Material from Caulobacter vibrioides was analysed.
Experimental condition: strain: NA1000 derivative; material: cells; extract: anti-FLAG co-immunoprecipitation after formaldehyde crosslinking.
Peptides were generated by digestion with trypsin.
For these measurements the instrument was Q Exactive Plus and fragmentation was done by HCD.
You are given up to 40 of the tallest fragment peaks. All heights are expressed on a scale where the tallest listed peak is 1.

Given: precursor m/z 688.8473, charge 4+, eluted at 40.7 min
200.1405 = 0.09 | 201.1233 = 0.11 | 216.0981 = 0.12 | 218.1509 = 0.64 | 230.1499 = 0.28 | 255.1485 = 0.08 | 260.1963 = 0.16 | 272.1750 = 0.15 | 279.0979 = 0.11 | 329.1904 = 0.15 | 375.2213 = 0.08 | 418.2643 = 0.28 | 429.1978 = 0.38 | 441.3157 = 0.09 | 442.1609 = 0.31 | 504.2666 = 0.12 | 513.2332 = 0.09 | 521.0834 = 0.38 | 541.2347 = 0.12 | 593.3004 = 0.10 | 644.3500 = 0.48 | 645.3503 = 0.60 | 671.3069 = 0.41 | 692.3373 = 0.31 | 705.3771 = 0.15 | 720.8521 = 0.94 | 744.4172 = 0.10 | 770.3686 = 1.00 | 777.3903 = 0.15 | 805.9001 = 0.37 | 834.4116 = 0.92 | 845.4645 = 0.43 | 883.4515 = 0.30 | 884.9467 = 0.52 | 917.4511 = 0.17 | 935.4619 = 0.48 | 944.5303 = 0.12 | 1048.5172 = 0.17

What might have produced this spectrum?
TKYDYVITTGGIGPTHDDITADSIAK
Certainty: 0.99
Lower-ranked matches: n/a

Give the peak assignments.
y2 (218.1509), y4 (418.2643), y7 (705.3771), y10 (1048.5172), y11^2 (593.3004), y13^2 (692.3373), y14^2 (720.8521), y15^2 (777.3903), y16^2 (805.9001), y17^2 (834.4116), y18^2 (884.9467), y19^2 (935.4619), b2 (230.1499), b5 (671.3069), b6 (770.3686), b7 (883.4515), y2-H2O (200.1405), y2-NH3 (201.1233), internal-TGG (216.0981), internal-YD (279.0979), internal-YDY (442.1609)

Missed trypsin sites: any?
1, namely after K2.

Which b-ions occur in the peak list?
b2, b5, b6 and b7.

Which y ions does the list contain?
y2, y4, y7, y10, y11, y13, y14, y15, y16, y17, y18 and y19.